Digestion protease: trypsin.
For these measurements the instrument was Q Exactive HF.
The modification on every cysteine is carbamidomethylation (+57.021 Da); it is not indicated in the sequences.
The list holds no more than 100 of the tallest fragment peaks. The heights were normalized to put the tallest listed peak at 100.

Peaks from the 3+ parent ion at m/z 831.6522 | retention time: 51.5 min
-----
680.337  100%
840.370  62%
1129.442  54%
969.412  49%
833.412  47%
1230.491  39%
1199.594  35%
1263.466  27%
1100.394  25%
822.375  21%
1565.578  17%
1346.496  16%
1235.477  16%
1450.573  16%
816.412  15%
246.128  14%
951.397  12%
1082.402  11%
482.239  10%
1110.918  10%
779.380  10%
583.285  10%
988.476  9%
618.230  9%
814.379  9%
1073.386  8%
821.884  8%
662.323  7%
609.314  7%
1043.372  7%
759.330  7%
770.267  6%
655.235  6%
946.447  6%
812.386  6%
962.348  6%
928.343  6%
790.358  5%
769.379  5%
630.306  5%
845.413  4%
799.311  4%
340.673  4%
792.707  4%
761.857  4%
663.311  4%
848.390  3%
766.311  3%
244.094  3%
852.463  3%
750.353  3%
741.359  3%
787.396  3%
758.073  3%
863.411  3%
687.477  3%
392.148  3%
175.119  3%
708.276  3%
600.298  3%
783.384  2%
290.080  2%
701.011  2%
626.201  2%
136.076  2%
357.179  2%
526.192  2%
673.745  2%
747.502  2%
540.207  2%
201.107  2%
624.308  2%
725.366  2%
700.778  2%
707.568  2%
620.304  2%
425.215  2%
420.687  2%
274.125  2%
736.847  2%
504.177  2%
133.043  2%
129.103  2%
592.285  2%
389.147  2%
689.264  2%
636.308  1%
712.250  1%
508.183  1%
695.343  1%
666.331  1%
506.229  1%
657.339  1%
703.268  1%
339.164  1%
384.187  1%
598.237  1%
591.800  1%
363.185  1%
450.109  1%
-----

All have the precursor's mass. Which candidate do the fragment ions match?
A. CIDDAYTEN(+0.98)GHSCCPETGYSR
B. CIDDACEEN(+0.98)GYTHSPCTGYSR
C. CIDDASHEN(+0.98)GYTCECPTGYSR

CIDDASHEN(+0.98)GYTCECPTGYSR, option C.

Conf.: firm, 99%
Ion assignments: [(133.043, "a1"), (136.076, "immonium Y"), (175.119, "y1"), (246.128, "a2"), (274.125, "b2"), (290.080, "internal CE"), (340.673, "y6++"), (389.147, "b3"), (420.687, "y7++"), (425.215, "y3"), (450.109, "internal CEC"), (482.239, "y4"), (504.177, "b4"), (506.229, "internal PTGYS"), (583.285, "y5"), (662.323, "y6-H2O"), (663.311, "y6-NH3"), (673.745, "b12-H2O++"), (680.337, "y6"), (799.311, "b7"), (840.370, "y7"), (928.343, "b8"), (951.397, "y8-H2O"), (969.412, "y8"), (1043.372, "b9"), (1082.402, "b10-H2O"), (1100.394, "b10"), (1129.442, "y9"), (1230.491, "y10"), (1263.466, "b11"), (1346.496, "b12-H2O"), (1450.573, "y12")]